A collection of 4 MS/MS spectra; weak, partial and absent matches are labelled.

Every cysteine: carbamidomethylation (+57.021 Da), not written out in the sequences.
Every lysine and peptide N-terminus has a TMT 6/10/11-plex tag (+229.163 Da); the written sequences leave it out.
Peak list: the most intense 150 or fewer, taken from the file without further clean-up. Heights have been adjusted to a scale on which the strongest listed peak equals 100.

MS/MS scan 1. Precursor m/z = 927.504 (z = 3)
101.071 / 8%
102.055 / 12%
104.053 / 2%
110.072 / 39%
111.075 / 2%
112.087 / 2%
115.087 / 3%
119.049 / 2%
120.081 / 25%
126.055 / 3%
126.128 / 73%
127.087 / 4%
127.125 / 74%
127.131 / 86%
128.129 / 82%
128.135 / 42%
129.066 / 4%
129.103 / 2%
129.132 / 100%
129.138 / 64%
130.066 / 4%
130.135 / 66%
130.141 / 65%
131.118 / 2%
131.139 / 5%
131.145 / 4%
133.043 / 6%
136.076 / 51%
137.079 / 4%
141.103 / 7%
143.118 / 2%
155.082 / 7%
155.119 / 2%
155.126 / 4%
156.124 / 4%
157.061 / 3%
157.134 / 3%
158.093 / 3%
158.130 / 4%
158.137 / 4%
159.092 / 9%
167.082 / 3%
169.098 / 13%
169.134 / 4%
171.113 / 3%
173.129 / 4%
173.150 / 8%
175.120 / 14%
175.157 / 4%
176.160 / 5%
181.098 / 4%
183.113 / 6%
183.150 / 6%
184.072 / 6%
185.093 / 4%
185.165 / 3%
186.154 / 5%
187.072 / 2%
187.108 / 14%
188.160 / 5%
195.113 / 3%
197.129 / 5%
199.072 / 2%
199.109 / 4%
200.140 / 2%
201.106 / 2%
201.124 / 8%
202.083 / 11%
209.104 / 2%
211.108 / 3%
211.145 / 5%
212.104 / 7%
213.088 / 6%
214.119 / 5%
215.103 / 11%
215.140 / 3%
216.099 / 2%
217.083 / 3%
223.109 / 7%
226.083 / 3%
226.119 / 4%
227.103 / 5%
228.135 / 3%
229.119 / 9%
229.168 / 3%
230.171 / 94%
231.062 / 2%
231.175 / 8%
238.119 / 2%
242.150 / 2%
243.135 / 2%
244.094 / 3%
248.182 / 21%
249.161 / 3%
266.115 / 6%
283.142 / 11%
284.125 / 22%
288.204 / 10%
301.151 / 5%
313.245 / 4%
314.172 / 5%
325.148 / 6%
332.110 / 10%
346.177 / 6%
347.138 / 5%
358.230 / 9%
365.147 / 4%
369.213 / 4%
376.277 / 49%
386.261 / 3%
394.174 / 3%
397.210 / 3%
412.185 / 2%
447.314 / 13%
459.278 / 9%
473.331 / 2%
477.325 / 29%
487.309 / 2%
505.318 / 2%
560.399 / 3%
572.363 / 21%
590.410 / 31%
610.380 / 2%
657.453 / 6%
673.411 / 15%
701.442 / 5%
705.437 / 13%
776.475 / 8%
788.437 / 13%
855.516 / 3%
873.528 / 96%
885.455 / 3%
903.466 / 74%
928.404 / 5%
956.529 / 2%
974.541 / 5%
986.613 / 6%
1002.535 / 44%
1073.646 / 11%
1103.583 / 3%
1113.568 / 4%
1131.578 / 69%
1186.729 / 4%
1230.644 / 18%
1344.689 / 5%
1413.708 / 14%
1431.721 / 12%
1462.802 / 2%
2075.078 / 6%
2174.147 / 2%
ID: QTITDDVEVNSYLSLPADLTK
Match probability: 0.99
Calculated mass: 2779.4897 Da
Protein: Rap guanine nucleotide exchange factor 6 (RAPGEF6, Q8TEU7)
Species: Homo sapiens
Neutral mass: 2779.490 Da
Ion assignments:
- y1, 376.277
- y2, 477.325
- y3, 590.410
- y4, 705.437
- y5, 776.475
- y6, 873.528
- y7, 986.613
- y8, 1073.646
- y9, 1186.729
- b1, 358.230
- b2, 459.278
- b3, 572.363
- b4, 673.411
- b5, 788.437
- b6, 903.466
- b7, 1002.535
- b8, 1131.578
- b9, 1230.644
- b10, 1344.689
- b11, 1431.721
- y6-H2O, 855.516
- b6-H2O, 885.455
- b8-H2O, 1113.568
- b11-H2O, 1413.708
- a7, 974.541
- a8, 1103.583
- PA-CO internal, 141.103
- PA internal, 169.098
- LS-CO internal, 173.129
- LS-H2O internal, 183.113
- LP-CO internal, 183.150
- NS-H2O internal, 184.072
- AD internal, 187.072
- DV-CO internal, 187.108
- TI-H2O internal, 197.129
- TD-H2O internal, 199.072
- LS internal, 201.124
- NS internal, 202.083
- VE-H2O internal, 211.108
- LP internal, 211.145
- VN internal, 214.119
- DV internal, 215.103
- TI internal, 215.140
- TD internal, 217.083
- VE internal, 229.119
- DD internal, 231.062
- VNS-H2O internal, 283.142
- PAD internal, 284.125
- VNS internal, 301.151
- TDD internal, 332.110
- NSY-H2O internal, 347.138
- NSY internal, 365.147
- SLPA internal, 369.213
- LPAD internal, 397.210
- imm Q, 101.071
- imm E, 102.055
- imm Y, 136.076
- cleaved tag, 230.171
- tag reporter, 126.128
- tag reporter, 127.125
- tag reporter, 127.131
- tag reporter, 128.129
- tag reporter, 128.135
- tag reporter, 129.132
- tag reporter, 129.138
- tag reporter, 130.135
- tag reporter, 130.141
- tag reporter, 131.139
- tag reporter, 131.145
- imm Y iso1, 137.079
- cleaved tag iso1, 231.175

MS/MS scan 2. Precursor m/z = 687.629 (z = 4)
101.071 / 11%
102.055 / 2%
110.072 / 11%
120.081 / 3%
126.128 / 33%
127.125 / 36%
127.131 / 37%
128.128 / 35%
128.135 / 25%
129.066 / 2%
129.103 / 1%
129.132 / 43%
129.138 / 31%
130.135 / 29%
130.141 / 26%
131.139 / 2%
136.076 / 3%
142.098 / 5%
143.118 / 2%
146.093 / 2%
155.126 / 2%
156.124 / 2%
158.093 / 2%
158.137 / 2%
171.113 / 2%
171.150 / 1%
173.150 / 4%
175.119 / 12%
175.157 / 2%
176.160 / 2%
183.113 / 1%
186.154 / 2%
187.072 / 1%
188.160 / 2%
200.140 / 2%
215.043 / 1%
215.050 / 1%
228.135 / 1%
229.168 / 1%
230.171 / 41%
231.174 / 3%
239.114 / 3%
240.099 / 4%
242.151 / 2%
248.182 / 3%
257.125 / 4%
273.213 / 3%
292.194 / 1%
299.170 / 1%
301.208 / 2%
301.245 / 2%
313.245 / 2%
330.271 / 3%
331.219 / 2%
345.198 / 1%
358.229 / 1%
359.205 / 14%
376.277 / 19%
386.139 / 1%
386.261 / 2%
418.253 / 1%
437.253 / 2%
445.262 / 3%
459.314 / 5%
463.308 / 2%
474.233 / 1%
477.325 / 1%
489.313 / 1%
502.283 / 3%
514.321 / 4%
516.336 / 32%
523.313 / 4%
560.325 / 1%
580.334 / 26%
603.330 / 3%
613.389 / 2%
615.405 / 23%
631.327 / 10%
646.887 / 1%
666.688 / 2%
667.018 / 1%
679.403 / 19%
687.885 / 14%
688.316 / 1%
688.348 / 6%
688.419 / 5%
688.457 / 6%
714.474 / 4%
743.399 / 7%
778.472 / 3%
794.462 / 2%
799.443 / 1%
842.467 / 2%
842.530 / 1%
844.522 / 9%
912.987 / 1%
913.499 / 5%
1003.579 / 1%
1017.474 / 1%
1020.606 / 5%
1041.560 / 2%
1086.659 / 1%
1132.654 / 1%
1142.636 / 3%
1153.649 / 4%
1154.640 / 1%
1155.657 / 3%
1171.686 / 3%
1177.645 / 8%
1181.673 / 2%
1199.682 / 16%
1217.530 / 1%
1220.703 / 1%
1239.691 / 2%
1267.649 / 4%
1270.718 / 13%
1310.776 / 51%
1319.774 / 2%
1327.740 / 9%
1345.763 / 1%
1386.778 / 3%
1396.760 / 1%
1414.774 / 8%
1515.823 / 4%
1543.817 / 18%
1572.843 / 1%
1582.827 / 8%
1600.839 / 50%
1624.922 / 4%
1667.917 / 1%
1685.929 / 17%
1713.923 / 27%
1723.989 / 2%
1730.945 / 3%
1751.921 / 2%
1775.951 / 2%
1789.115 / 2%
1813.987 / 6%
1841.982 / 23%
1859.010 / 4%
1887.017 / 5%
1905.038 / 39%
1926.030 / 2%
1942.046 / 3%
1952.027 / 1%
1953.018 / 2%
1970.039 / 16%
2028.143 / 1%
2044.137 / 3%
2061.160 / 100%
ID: AGSGEGPGKAGSEGLQQVVGM(ox)K
Match probability: 0.99
Calculated mass: 2746.4892 Da
Protein: Immunity-related GTPase family Q protein (IRGQ, Q8WZA9)
Species: Homo sapiens
Neutral mass: 2746.487 Da
Ion assignments:
- y1, 376.277
- y2, 523.313
- y3, 580.334
- y4, 679.403
- y5, 778.472
- b1, 301.208
- b2, 358.229
- b3, 445.262
- b4, 502.283
- b5, 631.327
- b9, 1199.682
- b10, 1270.718
- b11, 1327.740
- b12, 1414.774
- b13, 1543.817
- b14, 1600.839
- b15, 1713.923
- b16, 1841.982
- b17, 1970.039
- y2-CH4SO, 459.314
- y3-CH4SO, 516.336
- y4-CH4SO, 615.405
- y5-CH4SO, 714.474
- y6-CH4SO, 842.530
- b9-H2O, 1181.673
- b12-H2O, 1396.760
- b14-H2O, 1582.827
- b16-NH3++, 912.987
- b17-H2O, 1952.027
- b17-NH3, 1953.018
- a1, 273.213
- a5, 603.330
- a9, 1171.686
- a12, 1386.778
- a13, 1515.823
- a14, 1572.843
- a15, 1685.929
- a16, 1813.987
- a17, 1942.046
- GLQ internal, 299.170
- imm Q, 101.071
- imm E, 102.055
- cleaved tag, 230.171
- tag reporter, 126.128
- tag reporter, 127.125
- tag reporter, 127.131
- tag reporter, 128.128
- tag reporter, 128.135
- tag reporter, 129.132
- tag reporter, 129.138
- tag reporter, 130.135
- tag reporter, 130.141
- tag reporter, 131.139
- cleaved tag iso1, 231.174

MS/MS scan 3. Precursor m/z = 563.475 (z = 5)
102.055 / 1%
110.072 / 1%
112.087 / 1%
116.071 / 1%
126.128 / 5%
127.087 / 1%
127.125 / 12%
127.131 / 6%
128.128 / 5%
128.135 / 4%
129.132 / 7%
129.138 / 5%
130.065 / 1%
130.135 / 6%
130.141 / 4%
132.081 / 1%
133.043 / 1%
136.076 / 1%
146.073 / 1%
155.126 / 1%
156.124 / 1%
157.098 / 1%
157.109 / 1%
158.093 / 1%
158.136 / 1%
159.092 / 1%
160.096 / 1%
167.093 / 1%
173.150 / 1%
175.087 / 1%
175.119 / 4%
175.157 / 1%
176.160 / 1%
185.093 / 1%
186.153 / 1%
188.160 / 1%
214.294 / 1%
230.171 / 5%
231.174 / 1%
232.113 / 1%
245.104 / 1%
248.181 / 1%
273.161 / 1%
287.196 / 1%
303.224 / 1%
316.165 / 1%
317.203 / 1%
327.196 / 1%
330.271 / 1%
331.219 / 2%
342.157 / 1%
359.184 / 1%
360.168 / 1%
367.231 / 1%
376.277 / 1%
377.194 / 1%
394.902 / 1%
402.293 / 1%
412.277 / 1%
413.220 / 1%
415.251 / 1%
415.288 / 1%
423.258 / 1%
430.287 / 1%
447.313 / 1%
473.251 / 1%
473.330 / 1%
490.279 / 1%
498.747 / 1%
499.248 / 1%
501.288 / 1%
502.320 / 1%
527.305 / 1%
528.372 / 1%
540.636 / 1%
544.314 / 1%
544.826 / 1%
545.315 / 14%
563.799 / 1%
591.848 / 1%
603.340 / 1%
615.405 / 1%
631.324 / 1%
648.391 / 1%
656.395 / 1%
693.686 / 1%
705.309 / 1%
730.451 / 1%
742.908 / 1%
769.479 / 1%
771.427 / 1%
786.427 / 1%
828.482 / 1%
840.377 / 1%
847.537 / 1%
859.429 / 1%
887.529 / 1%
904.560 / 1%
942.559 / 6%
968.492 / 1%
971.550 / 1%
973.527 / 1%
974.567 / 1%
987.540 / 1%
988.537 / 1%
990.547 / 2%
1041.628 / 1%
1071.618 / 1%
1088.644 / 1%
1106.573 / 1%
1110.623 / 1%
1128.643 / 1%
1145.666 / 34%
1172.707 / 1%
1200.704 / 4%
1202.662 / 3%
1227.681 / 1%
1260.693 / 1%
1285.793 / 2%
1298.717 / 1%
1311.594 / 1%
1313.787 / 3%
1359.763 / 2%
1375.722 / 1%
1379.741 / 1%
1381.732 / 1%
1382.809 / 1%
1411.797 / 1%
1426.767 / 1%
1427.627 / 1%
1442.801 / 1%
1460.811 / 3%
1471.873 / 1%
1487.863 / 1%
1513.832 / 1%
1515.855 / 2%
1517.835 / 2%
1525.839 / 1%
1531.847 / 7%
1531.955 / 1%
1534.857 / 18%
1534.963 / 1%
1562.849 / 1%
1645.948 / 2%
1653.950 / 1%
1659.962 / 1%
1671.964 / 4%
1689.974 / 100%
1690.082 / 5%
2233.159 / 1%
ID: HYNTNHEADDWCVPSREPK
Match probability: 0.60
Neutral mass: 2812.339 Da
Ion assignments:
- y1, 376.277
- y2, 473.330
- y5++, 423.258
- y6, 942.559
- y7, 1041.628
- b1, 367.231
- b5, 859.429
- b6++, 498.747
- b9, 1311.594
- y5-NH3, 828.482
- b10-NH3++, 705.309
- imm E, 102.055
- imm H, 110.072
- imm R-NH3, 112.087
- imm C(cam), 133.043
- imm Y, 136.076
- imm W, 159.092
- cleaved tag, 230.171
- tag reporter, 126.128
- tag reporter, 127.125
- tag reporter, 127.131
- tag reporter, 128.128
- tag reporter, 128.135
- tag reporter, 129.132
- tag reporter, 129.138
- tag reporter, 130.135
- tag reporter, 130.141
- imm W iso1, 160.096
- cleaved tag iso1, 231.174
- b6++ iso1, 499.248

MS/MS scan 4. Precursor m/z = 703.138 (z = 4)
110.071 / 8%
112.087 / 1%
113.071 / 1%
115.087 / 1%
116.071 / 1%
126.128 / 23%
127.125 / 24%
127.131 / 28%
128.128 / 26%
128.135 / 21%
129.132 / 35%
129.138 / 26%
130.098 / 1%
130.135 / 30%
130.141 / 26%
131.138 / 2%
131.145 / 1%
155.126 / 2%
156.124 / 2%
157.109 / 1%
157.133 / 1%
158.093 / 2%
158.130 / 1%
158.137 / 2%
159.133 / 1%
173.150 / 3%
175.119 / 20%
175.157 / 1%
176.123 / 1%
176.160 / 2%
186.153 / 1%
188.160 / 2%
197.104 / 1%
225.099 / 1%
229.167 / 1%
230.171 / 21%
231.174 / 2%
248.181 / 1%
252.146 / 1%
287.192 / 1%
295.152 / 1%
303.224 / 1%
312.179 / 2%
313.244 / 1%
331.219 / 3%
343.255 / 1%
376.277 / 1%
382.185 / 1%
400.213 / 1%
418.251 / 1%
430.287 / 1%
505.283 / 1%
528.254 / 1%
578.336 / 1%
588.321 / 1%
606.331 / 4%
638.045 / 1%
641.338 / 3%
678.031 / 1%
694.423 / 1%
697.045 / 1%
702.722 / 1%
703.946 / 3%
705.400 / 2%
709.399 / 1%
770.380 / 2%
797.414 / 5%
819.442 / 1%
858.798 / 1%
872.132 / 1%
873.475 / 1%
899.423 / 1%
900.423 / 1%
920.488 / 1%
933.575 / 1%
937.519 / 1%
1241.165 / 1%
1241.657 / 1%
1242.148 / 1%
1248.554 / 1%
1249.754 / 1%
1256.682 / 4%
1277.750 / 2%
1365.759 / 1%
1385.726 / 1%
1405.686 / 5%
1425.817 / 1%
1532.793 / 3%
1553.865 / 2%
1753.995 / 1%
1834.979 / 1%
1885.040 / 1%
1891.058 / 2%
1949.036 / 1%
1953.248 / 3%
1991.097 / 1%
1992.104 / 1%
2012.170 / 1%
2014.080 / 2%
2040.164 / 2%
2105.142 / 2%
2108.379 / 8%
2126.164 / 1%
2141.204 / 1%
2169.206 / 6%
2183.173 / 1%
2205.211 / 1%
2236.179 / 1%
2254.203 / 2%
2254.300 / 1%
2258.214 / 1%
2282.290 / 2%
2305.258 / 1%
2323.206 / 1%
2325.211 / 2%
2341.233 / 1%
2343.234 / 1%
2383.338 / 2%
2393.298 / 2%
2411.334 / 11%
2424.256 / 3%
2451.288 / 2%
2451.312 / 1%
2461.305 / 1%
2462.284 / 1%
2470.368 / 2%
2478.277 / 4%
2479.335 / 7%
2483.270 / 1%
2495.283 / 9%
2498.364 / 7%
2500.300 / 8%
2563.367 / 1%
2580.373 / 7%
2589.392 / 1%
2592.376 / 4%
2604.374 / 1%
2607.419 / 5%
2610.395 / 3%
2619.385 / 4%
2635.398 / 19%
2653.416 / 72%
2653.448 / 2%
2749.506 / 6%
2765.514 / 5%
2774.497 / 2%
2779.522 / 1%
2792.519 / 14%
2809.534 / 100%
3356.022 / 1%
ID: TSSTVNTKFEKEELESHR
Match probability: 0.99
Calculated mass: 2808.5226 Da
Protein: Sodium bicarbonate cotransporter 3 (SLC4A7, Q9Y6M7)
Species: Homo sapiens
Neutral mass: 2808.523 Da
Ion assignments:
- y1, 175.119
- y2, 312.179
- y4, 528.254
- y5, 641.338
- y6, 770.380
- y7, 899.423
- y8, 1256.682
- y9, 1385.726
- y10, 1532.793
- y12, 1991.097
- y13, 2105.142
- y15, 2305.258
- y17, 2479.335
- b1, 331.219
- b2, 418.251
- b3, 505.283
- b4, 606.331
- b5, 705.400
- b6, 819.442
- b7, 920.488
- b8, 1277.750
- b10, 1553.865
- b12, 2040.164
- b13, 2169.206
- b14, 2282.290
- b15, 2411.334
- b16, 2498.364
- y1-H2O, 157.109
- y1-NH3, 158.093
- y2-NH3, 295.152
- y3-NH3, 382.185
- y17-H2O, 2461.305
- b4-H2O, 588.321
- b16-NH3++, 1241.165
- a1, 303.224
- a4, 578.336
- a8, 1249.754
- a12, 2012.170
- a13, 2141.204
- a14, 2254.300
- a15, 2383.338
- a16, 2470.368
- parent, 2809.534
- imm H, 110.071
- imm R-NH3, 112.087
- cleaved tag, 230.171
- tag reporter, 126.128
- tag reporter, 127.125
- tag reporter, 127.131
- tag reporter, 128.128
- tag reporter, 128.135
- tag reporter, 129.132
- tag reporter, 129.138
- tag reporter, 130.135
- tag reporter, 130.141
- tag reporter, 131.138
- tag reporter, 131.145
- y1 iso1, 176.123
- cleaved tag iso1, 231.174
- y7 iso1, 900.423
- b16-NH3++ iso1, 1241.657
- y12 iso1, 1992.104

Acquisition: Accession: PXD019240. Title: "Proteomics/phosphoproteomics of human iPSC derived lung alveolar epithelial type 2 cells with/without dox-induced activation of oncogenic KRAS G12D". The sample under study is from Homo sapiens. Peptides were produced with trypsin as the protease. Instrument: Q Exactive HF-X. Processing: isotope clusters collapsed and converted to charge 1; other peaks left as measured.